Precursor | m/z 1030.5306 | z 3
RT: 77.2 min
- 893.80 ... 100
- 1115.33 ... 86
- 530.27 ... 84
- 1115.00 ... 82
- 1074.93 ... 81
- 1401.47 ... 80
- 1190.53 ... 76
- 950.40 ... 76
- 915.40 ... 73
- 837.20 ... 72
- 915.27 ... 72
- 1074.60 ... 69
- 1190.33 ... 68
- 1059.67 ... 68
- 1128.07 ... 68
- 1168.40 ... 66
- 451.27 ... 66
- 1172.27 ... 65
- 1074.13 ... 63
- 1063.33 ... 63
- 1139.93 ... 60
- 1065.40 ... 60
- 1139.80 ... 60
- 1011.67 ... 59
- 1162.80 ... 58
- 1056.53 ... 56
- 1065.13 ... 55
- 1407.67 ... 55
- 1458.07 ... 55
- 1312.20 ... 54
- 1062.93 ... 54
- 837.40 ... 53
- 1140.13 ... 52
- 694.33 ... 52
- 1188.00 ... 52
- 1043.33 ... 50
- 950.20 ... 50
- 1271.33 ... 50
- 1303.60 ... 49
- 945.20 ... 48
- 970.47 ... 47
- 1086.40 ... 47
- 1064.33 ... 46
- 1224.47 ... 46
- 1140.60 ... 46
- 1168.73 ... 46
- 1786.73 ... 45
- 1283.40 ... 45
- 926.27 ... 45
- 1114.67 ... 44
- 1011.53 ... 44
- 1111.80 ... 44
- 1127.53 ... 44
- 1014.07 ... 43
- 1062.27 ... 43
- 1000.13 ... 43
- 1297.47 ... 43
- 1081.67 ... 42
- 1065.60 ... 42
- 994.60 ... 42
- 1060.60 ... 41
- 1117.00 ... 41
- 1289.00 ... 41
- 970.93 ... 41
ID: (+304.21)-SVDETTQAM(+15.99)AFDGIIFQGQSLK(+114.03)IR (prob. 40%); or anything else (prob. 60%)
What each peak is: {"b14^2+": 893.80, "y3": 530.27, "b22^2+": 1401.47, "y9": 1190.53, "b15^2+": 950.40, "y7": 915.40, "b13^2+": 837.20, "y19^2+": 1128.07, "b7": 1065.40, "b23^2+": 1458.07, "y8": 1043.33, "y10": 1303.60, "b20^2+": 1224.47, "b14": 1786.73, "b9": 1283.40, "b18^2+": 1117.00}

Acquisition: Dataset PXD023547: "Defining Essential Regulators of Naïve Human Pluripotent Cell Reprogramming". Sample origin: Homo sapiens. Sample conditions: material: pluripotent stem cell chromatin; extract: anti-PCGF3+5 chromatin immunoprecipitation (RIME). The digesting enzyme was trypsin. Data were collected with CID fragmentation on Orbitrap Fusion Lumos. MS2 resolution: low (0.5 m/z tolerance).